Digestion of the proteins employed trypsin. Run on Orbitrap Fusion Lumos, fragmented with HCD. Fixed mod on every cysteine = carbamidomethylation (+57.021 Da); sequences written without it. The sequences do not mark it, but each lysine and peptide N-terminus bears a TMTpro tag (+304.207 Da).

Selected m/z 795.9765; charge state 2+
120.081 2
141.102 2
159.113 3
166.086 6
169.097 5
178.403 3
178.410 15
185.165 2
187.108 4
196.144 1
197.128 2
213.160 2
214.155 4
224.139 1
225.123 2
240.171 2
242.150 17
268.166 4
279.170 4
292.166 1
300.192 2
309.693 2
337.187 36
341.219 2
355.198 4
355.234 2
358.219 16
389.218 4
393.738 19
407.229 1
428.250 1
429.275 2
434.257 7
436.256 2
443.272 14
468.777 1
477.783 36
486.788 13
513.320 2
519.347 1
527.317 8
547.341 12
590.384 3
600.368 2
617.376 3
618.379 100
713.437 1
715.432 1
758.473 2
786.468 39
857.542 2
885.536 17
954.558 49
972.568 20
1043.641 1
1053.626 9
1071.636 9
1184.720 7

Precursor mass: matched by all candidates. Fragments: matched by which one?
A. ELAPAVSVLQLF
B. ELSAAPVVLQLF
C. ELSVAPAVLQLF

Which one? A, ELAPAVSVLQLF.

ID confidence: secure, 99%
Interpreted peaks:
166.086 → y(1)
279.170 → y(2)
407.229 → y(3)
434.257 → b(1)
547.341 → b(2)
618.379 → b(3)
715.432 → b(4)
786.468 → b(5)
885.536 → b(6)
972.568 → b(7)
1071.636 → b(8)
1184.720 → b(9)
389.218 → y(3)-H2O
600.368 → b(3)-H2O
954.558 → b(7)-H2O
1053.626 → b(8)-H2O
519.347 → a(2)
590.384 → a(3)
758.473 → a(5)
857.542 → a(6)
1043.641 → a(8)
141.102 → int. AP-CO
159.113 → int. VS-CO
169.097 → int. AP
185.165 → int. VL-CO
187.108 → int. VS
213.160 → int. VL
214.155 → int. LQ-CO
242.150 → int. LQ
268.166 → int. PAV
300.192 → int. SVL
341.219 → int. VLQ
355.198 → int. PAVS
355.234 → int. LQL
428.250 → int. SVLQ
120.081 → immonium F